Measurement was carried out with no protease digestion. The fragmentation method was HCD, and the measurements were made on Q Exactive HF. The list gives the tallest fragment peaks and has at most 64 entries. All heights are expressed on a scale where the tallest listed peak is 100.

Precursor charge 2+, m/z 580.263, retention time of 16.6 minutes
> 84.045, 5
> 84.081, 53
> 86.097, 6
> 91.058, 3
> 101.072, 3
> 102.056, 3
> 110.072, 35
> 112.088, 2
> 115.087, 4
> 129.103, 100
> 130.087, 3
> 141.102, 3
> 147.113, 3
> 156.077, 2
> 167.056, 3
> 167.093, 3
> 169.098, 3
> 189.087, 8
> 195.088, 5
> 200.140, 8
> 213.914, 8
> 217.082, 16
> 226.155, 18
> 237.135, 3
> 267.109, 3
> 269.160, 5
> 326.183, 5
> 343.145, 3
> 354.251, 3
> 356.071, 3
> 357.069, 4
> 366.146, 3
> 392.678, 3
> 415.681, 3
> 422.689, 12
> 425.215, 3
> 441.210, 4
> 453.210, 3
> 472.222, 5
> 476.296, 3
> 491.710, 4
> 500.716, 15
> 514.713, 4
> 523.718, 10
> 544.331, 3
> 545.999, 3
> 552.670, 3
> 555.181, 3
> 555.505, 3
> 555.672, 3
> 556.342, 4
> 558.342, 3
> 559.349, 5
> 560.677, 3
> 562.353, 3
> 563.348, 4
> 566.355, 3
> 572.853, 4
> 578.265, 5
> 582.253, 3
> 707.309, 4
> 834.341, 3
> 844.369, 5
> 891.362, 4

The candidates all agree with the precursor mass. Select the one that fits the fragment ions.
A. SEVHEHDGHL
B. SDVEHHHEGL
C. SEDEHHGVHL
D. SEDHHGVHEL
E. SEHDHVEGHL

Selected: A, SEVHEHDGHL. How many b and y ions match? 14 for A, 1 for B, 5 for C, 3 for D and 7 for E.

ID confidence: almost certain, 99%
Peaks accounted for: immonium E-H2O (84.045); immonium L/I (86.097); immonium E (102.056); immonium H (110.072); a2 (189.087); b2 (217.082); y2 (269.160); y3 (326.183); y7²⁺ (422.689); a4 (425.215); y4 (441.210); b4 (453.210); y8²⁺ (472.222); b9²⁺ (514.713); y5 (578.265); b5 (582.253); y6 (707.309); b7 (834.341); y7 (844.369); b8 (891.362)